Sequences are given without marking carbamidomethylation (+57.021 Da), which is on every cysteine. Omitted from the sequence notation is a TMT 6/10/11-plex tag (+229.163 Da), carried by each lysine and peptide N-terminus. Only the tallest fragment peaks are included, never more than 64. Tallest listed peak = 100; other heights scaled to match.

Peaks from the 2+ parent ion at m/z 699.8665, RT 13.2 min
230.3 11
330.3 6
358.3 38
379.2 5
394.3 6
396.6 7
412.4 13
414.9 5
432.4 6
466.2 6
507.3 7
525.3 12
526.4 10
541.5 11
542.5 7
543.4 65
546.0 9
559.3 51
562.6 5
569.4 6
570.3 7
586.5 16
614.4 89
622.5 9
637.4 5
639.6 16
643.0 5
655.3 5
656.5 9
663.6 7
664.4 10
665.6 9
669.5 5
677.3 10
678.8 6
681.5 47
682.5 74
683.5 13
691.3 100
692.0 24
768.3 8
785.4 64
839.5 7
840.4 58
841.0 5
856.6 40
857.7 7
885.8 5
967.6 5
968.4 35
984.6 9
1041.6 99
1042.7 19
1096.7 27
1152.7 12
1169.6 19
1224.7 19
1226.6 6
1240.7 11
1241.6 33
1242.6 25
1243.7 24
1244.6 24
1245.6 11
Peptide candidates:
1) QGQAPEQQQR, 0.99
PTMs: only the fixed ones | Formula: C54[13C]4H96N19[15N]O20 | Bond coverage: 8 of 9 | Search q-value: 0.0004 | Protein match: Nik-related protein kinase (NRK, Q7Z2Y5) | Species: Homo sapiens | Neutral mass: 1397.718 Da | Residues the ladder does not order: P5-E6
Peak identities:
230.3 11 n/a
330.3 6 a1
358.3 38 b1
379.2 5 n/a
394.3 6 n/a
396.6 7 n/a
412.4 13 n/a
414.9 5 n/a
432.4 6 n/a
466.2 6 n/a
507.3 7 n/a
525.3 12 b3-H2O
526.4 10 n/a
541.5 11 n/a
542.5 7 n/a
543.4 65 b3
546.0 9 n/a
559.3 51 y4
562.6 5 n/a
569.4 6 n/a
570.3 7 n/a
586.5 16 a4
614.4 89 b4
622.5 9 n/a
637.4 5 n/a
639.6 16 n/a
643.0 5 n/a
655.3 5 n/a
656.5 9 n/a
663.6 7 n/a
664.4 10 n/a
665.6 9 n/a
669.5 5 n/a
677.3 10 n/a
678.8 6 n/a
681.5 47 n/a
682.5 74 n/a
683.5 13 n/a
691.3 100 precursor-H2O^2
692.0 24 n/a
768.3 8 y6-NH3
785.4 64 y6
839.5 7 y7-NH3
840.4 58 b6
841.0 5 n/a
856.6 40 y7
857.7 7 y7 13C
885.8 5 n/a
967.6 5 y8-NH3
968.4 35 b7
984.6 9 y8
1041.6 99 y9
1042.7 19 y9 13C
1096.7 27 b8
1152.7 12 n/a
1169.6 19 n/a
1224.7 19 b9
1226.6 6 n/a
1240.7 11 n/a
1241.6 33 n/a
1242.6 25 n/a
1243.7 24 n/a
1244.6 24 n/a
1245.6 11 n/a

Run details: The specimen is from Homo sapiens. Digestion enzyme: trypsin. Tandem mass spectra were obtained on Orbitrap Fusion Lumos by means of CID fragmentation. The fragment scans are low resolution (about ±0.5 m/z).